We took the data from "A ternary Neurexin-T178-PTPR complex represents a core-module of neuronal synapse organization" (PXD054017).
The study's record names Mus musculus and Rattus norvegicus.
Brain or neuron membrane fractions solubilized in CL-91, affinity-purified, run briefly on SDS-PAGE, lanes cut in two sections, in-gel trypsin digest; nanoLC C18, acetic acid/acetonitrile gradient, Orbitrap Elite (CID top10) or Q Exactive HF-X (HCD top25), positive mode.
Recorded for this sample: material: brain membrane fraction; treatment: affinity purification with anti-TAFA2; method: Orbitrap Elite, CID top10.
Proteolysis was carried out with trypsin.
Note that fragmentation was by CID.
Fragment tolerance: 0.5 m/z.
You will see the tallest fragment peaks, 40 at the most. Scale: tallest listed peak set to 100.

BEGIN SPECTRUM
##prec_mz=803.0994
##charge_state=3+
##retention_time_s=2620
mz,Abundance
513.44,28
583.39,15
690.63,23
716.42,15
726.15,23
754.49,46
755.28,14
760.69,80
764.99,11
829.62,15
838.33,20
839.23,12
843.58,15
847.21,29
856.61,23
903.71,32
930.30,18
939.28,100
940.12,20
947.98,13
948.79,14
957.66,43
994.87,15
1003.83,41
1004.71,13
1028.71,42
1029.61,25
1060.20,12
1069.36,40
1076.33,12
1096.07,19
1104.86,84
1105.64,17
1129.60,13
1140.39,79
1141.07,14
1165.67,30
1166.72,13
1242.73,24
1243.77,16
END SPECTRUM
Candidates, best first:
  KAAMEALQSQALHATSQQPLRK, near certain
Mods: none
Molecular formula: C102H175N33O32S
Mass error: -1.6 ppm
Intensity explained: 76%
Cleavages seen: 14 of 21
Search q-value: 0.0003
Order taken from the database: S9-A11, S16-Q18, P19-K22
Annotation: {"y4": 513.44, "y10(2+)": 583.39, "b13(2+)": 690.63, "b14(2+)": 726.15, "y21(3+)": 760.69, "b8": 843.58, "y15(2+)": 847.21, "y7": 856.61, "y16(2+)": 903.71, "y17(2+)": 939.28, "b18(2+)": 947.98, "y8": 957.66, "y18(2+)": 1003.83, "y9": 1028.71, "y9 iso1": 1029.61, "y19-18(2+)": 1060.20, "y19(2+)": 1069.36, "y20(2+)": 1104.86, "b11": 1129.60, "y21(2+)": 1140.39, "y10": 1165.67, "y10 iso1": 1166.72, "b12": 1242.73, "b12 iso1": 1243.77}